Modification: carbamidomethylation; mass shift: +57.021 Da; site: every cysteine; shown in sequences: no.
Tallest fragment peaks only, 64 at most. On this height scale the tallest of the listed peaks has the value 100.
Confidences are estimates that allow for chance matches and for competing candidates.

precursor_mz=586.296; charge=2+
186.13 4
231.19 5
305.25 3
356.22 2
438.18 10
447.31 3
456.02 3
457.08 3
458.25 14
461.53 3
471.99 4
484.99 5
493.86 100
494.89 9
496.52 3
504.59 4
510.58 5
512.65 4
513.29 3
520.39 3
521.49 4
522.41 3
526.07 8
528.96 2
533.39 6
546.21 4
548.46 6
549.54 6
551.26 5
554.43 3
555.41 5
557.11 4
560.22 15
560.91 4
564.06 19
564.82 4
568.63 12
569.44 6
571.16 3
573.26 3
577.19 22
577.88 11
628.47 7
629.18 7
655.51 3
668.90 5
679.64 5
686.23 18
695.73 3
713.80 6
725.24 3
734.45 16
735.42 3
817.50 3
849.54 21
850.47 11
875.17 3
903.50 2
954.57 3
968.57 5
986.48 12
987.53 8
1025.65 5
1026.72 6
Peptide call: GKHDWTQTAK
Match confidence: confident, 99%
Next best: nothing close
Theoretical neutral mass: 1170.5782 Da | Share of listed intensity explained: 46% | Bond coverage: 7 of 9 | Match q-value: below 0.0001 | Protein's organism: Staphylococcus aureus | Measured neutral mass: 1170.577 Da | Order not fixed by the main ion series: G1-K2, Q7-T8
Fragment ions:
447.31	y4
548.46	y5
734.45	y6
849.54	y7
986.48	y8
493.86	y8++
186.13	b2
438.18	b4
954.57	b8
1025.65	b9
968.57	y8-H2O
305.25	b3-H2O
577.19	precursor-H2O++
735.42	y6 isotope
850.47	y7 isotope
987.53	y8 isotope

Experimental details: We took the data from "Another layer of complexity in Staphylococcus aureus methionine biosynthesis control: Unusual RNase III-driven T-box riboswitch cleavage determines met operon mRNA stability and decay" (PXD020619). The material is from Staphylococcus aureus subsp. aureus str. Newman. Experimental condition: strain: Newman; material: cells; medium: chemically defined medium without methionine; treatment: methionine addition after methionine deprivation; dose: 10 mM methionine; time: 240 min after methionine addition; method: Orbitrap Elite, label-free. The proteins were cleaved with trypsin. MS/MS fragmentation: CID. Low-resolution MS/MS; allow 0.5 m/z on fragment masses.